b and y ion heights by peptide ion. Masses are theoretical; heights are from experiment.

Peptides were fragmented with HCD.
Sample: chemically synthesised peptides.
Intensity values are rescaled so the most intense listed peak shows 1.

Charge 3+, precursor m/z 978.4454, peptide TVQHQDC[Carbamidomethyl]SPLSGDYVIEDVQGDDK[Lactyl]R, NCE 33
175.119:0.48 = y1
201.123:0.14 = b2
375.235:1.00 = y2
490.262:0.30 = y3
594.299:0.14 = b5
605.289:0.14 = y4
655.793:0.19 = b12²⁺
662.310:0.60 = y5
790.369:0.45 = y6
889.437:0.53 = y7
1004.464:0.57 = y8
1133.507:0.81 = y9
1246.591:0.62 = y10
1345.659:0.27 = y11
1623.750:0.13 = y13

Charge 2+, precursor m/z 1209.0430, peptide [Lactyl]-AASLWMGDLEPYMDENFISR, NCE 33
175.119:0.31 = y1
262.151:0.50 = y2
375.235:0.17 = y3
765.389:0.36 = y6
880.416:0.28 = y7
1011.456:0.14 = y8
1271.573:1.00 = y10
1400.615:0.15 = y11

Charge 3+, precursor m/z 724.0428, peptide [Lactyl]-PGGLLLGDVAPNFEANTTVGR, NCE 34
170.081:0.09 = b1
175.119:0.11 = y1
227.103:0.23 = b2
232.140:0.10 = y2
284.124:1.00 = b3
331.209:0.04 = y3
397.208:0.92 = b4
432.257:0.08 = y4
510.292:0.41 = b5
533.304:0.09 = y5
603.299:0.24 = y11²⁺
623.376:0.08 = b6
638.818:0.05 = y12²⁺
647.347:0.14 = y6
680.398:0.01 = b7
718.384:0.33 = y7
847.427:0.26 = y8
994.495:0.26 = y9
1108.538:0.16 = y10
1205.591:0.83 = y11
1276.628:0.15 = y12
1375.696:0.02 = y13
1547.745:0.03 = y15

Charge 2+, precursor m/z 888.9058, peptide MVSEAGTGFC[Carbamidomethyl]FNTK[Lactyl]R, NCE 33
175.119:0.70 = y1
231.116:1.00 = b2
318.148:0.40 = b3
375.235:0.20 = y2
447.191:0.16 = b4
476.283:0.24 = y3
590.326:0.46 = y4
737.394:0.51 = y5
880.387:0.10 = b9
1101.515:0.62 = y8
1259.584:0.72 = y10

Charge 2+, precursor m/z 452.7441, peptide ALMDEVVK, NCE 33
147.113:0.30 = y1
185.128:0.28 = b2
246.181:0.32 = y2
345.250:0.12 = y3
474.292:0.20 = y4
589.319:0.31 = y5
720.360:1.00 = y6
833.444:0.06 = y7

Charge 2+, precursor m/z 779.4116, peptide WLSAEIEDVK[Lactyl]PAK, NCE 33
147.113:0.39 = y1
218.150:0.07 = y2
300.171:0.30 = b2
315.203:1.00 = y3
387.203:0.10 = b3
515.319:0.46 = y4
587.282:0.05 = b5
614.387:0.19 = y5
700.366:0.06 = b6
729.414:0.19 = y6
858.457:0.35 = y7
944.436:0.08 = b8
971.541:0.29 = y8
1100.583:0.23 = y9
1171.620:0.22 = y10
1258.652:0.82 = y11
1371.737:0.13 = y12

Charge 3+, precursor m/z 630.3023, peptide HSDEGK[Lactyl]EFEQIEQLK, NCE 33
147.113:0.50 = y1
225.098:0.24 = b2
260.197:0.36 = y2
340.125:0.14 = b3
388.255:0.26 = y3
469.168:0.15 = b4
517.298:0.42 = y4
630.382:1.00 = y5
726.305:0.72 = b6
758.441:0.39 = y6
855.348:0.83 = b7
887.483:0.45 = y7
1002.416:0.28 = b8
1034.552:0.29 = y8
1131.459:0.17 = b9
1259.517:0.13 = b10

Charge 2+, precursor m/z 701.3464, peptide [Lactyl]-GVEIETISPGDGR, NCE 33
130.050:0.03 = b1
175.119:0.32 = y1
229.118:0.80 = b2
232.140:0.63 = y2
347.167:0.08 = y3
404.189:0.05 = y4
501.242:0.69 = y5
588.274:1.00 = y6
701.358:0.31 = y7
802.405:0.62 = y8
931.448:0.82 = y9

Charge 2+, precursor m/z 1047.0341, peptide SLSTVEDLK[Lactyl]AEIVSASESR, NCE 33
175.119:1.00 = y1
201.123:0.53 = b2
262.151:0.13 = y2
288.155:0.10 = b3
478.226:0.10 = y4
549.263:0.09 = y5
636.295:0.25 = y6
848.447:0.14 = y8
977.490:0.18 = y9
1116.578:0.12 = b10
1248.643:0.21 = y11
1361.727:0.18 = y12
1605.797:0.12 = y14

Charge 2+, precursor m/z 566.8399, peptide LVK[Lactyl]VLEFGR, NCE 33
175.119:0.16 = y1
213.160:0.14 = b2
232.140:0.05 = y2
379.209:0.21 = y3
413.276:0.36 = b3
460.764:0.08 = y7²⁺
508.251:0.22 = y4
510.298:0.02 = y8²⁺
512.344:0.04 = b4
621.336:0.76 = y5
720.404:0.89 = y6
920.520:1.00 = y7
1019.588:0.09 = y8

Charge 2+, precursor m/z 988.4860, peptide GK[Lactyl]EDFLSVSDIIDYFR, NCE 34
175.119:0.39 = y1
258.145:0.57 = b2
322.187:0.16 = y2
387.187:0.20 = b3
485.251:1.00 = y3
502.214:0.10 = b4
600.278:0.22 = y4
649.283:0.04 = b5
713.362:0.12 = y5
826.446:0.49 = y6
941.473:0.13 = y7
1028.505:0.50 = y8
1127.573:0.25 = y9
1214.605:0.84 = y10
1327.689:0.37 = y11
1474.758:0.17 = y12
1589.785:0.11 = y13
1718.827:0.08 = y14

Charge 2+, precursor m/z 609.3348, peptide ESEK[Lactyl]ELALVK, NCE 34
147.113:0.75 = y1
217.082:0.15 = b2
246.181:0.58 = y2
346.124:0.03 = b3
359.265:0.37 = y3
430.302:0.56 = y4
436.776:0.14 = y7²⁺
501.298:0.04 = y8²⁺
543.386:0.51 = y5
546.241:0.05 = b4
672.429:1.00 = y6
859.404:0.04 = b7
872.545:0.50 = y7
1001.588:0.21 = y8